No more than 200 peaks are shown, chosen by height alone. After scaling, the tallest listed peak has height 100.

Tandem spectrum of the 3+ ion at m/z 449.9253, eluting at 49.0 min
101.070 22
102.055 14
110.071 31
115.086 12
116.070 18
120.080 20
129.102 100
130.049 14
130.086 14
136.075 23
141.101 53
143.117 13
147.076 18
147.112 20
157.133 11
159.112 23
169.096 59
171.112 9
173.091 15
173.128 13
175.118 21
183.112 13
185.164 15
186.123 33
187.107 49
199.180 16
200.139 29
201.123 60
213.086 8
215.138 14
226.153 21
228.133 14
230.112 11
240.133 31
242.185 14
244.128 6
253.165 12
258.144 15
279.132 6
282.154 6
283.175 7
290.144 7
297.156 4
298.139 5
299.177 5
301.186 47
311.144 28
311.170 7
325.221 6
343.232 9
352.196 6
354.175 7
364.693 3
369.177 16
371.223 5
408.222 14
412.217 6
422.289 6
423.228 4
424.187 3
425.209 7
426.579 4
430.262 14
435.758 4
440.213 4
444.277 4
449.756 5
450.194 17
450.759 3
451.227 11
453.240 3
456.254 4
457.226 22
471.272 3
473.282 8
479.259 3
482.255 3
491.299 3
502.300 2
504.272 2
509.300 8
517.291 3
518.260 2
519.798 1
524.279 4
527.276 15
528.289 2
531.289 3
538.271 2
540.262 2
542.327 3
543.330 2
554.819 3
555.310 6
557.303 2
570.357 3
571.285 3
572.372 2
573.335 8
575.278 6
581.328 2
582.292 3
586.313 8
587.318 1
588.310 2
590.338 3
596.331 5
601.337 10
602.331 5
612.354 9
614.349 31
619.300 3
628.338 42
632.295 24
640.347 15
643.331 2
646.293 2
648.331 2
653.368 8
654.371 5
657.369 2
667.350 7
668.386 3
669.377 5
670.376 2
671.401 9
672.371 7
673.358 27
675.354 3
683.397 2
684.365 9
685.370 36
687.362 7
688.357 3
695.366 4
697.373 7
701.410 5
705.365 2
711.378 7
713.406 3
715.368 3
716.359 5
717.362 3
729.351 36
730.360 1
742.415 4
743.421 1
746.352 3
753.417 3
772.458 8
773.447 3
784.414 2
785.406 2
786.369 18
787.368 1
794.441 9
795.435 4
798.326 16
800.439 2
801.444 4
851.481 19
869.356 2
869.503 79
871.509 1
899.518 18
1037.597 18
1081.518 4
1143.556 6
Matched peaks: imm. E 102.055, y_1-H2O 129.102, y_1-NH3 130.086, a_2 141.101, y_1 147.112, b_2 169.096, b_3 240.133, a_4 283.175, b_4 311.170, y_3-H2O 325.221, y_3 343.232, b_5 408.222, y_4 444.277, b_6 479.259, y_11²⁺ 554.819, y_5 572.372, y_12-H2O²⁺ 581.328, y_12²⁺ 590.338, b_13²⁺ 601.337, y_6-H2O 683.397, y_6 701.410, y_7 772.458, y_8 869.503, y_10 1037.597
Candidate sequences:
* APAAPAPAEKTPVK | 0.99
Modified residues: none
Elemental formula: C61H102N16O18
Matched intensity: 25%
Bond coverage: 11 of 13
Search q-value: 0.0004
Protein match: Histone H1.4 (H1-4, P43274)
Position in protein: 8-21
Protein's organism: Mus musculus

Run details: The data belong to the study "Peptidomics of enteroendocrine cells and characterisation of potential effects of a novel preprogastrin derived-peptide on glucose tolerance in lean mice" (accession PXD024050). The sample under study is from Mus musculus. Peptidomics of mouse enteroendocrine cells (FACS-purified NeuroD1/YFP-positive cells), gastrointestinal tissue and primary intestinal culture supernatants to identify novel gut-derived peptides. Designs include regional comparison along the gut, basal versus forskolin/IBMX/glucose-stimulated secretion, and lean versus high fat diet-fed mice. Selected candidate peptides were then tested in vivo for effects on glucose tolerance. Sample preparation did not include digestion with a protease. Which instrument? Q Exactive.